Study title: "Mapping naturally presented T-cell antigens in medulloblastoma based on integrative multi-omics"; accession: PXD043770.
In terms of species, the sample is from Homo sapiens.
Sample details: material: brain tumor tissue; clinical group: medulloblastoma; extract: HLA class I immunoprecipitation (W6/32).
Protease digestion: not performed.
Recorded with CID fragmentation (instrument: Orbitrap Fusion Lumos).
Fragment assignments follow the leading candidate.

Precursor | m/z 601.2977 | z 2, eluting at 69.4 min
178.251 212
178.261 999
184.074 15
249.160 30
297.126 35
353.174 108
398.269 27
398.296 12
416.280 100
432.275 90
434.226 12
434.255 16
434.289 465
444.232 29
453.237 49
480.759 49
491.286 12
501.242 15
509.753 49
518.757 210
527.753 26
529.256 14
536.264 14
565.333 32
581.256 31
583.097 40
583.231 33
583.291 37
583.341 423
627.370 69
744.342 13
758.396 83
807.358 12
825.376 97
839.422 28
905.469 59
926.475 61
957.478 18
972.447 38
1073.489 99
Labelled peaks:
297.126 y2
581.256 y4
825.376 y6
972.447 y7
1073.489 y8
758.396 b6
905.469 b7
453.237 b7^2
518.757 b8^2
444.232 b7-H2O^2
509.753 b8-H2O^2
529.256 int. FPFH
Leading candidate: KTFPFHFMF
Chance of being right: 0.99
PTMs: none
Molecular formula: C62H80N12O11S
Mass error: +1.5 ppm
Intensity explained: 21%
Backbone bonds with an ion: 7 of 8
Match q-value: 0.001
From protein: Guanylate cyclase soluble subunit alpha-1 (GUCY1A1, Q02108)
Protein positions: 284-292
Residues whose order the peaks leave open: P4-F5